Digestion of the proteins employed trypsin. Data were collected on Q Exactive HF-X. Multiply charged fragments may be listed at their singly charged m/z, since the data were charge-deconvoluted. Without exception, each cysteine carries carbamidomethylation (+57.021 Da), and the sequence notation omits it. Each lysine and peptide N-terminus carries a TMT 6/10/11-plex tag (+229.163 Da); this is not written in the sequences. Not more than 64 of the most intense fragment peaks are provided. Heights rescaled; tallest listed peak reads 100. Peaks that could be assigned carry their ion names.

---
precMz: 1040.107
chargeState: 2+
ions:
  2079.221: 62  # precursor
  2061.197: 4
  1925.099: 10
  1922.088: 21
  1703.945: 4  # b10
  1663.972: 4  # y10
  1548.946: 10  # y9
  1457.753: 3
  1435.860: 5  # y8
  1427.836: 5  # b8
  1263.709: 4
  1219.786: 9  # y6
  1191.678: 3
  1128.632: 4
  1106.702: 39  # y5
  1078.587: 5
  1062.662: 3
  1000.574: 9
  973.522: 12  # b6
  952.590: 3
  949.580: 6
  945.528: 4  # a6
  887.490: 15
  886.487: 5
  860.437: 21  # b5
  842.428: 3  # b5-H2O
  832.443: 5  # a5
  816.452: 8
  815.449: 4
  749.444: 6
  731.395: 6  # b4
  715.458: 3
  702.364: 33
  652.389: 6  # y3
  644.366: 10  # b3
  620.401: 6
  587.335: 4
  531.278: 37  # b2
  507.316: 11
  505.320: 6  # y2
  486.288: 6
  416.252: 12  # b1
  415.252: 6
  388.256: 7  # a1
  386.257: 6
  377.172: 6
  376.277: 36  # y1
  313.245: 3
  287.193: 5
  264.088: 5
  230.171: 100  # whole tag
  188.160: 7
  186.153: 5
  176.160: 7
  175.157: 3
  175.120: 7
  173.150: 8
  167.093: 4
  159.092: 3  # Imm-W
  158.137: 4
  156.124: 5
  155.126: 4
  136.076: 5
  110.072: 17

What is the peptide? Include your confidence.
WDLSELPKFEK
Estimated confidence: 0.99